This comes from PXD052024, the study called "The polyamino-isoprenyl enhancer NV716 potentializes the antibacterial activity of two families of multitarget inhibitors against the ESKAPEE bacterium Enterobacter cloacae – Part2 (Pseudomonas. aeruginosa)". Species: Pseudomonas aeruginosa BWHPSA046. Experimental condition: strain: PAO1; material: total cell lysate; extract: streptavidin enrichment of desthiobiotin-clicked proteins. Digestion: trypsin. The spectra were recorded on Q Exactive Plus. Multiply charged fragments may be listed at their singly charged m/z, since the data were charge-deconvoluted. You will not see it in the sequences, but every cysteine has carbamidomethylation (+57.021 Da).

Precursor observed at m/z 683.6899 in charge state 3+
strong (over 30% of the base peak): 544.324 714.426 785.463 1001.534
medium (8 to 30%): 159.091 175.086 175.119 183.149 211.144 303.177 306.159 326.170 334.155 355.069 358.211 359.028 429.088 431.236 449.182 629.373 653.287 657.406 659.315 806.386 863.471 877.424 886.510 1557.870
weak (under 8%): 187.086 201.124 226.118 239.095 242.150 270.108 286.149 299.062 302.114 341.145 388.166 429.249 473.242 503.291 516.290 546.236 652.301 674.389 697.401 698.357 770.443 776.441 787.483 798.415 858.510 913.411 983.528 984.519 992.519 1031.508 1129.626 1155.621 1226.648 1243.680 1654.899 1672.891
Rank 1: FWDPLFAK[Carbamyl]DTAGLLQQR
Estimated confidence: fairly high, 90%
Chemical formula: C95H141N25O26
Monoisotopic mass: 2048.0480 Da
Precursor mass error: -0.0 ppm
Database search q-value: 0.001
Source protein: Pyruvate dehydrogenase E1 component (aceE, Q59637)
Taxon: Pseudomonas aeruginosa
Neutral mass: 2048.048 Da
Order not shown by the fragments: F1-W2
Fragment assignments:
mz,ion
175.119,y1
303.177,y2
431.236,y3
544.324,y4
657.406,y5
714.426,y6
785.463,y7
886.510,y8
1001.534,y9
1243.680,y11
334.155,b2
449.182,b3
546.236,b4
659.315,b5
806.386,b6
877.424,b7
286.149,y2-NH3
697.401,y6-NH3
983.528,y9-H2O
984.519,y9-NH3
1155.621,y10-NH3
1226.648,y11-NH3
306.159,a2
183.149,int PL-CO
211.144,int PL
242.150,int LQ
302.114,int WD
326.170,int DPL
358.211,int PLF
429.249,int PLFA
473.242,int DPLF
503.291,int LFAK[Carbamyl]
159.091,W immonium